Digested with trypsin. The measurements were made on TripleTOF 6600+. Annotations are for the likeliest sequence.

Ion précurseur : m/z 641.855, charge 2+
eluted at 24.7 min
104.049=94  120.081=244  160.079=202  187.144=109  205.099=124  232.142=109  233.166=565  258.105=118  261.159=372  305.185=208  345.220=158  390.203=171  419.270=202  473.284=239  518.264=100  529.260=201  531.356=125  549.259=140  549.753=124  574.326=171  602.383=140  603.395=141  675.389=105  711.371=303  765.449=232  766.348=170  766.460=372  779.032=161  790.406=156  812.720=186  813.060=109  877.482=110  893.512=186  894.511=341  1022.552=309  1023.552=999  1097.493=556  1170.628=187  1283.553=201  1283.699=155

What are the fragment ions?
305.185 [y3 +ASK]; 531.356 [y5 +II]; 602.383 [y6 +A]; 765.449 [y7 +Y]; 893.512 [y8 +Q]; 1022.552 [y9 +E]; 261.159 [b2 +LF]; 390.203 [b3 +E]; 518.264 [b4 +Q]; 233.166 [a2]; 120.081 [imm. F]

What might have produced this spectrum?
LFEQYAIIASK
Confidence: 0.99
Other possibilities: n/a

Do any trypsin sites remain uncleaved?
There are none.

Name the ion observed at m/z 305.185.
The annotation at m/z 305.185 is y3, which stands for the last 3 residues (ASK), charge 1+.

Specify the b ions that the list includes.
b2, b3 and b4.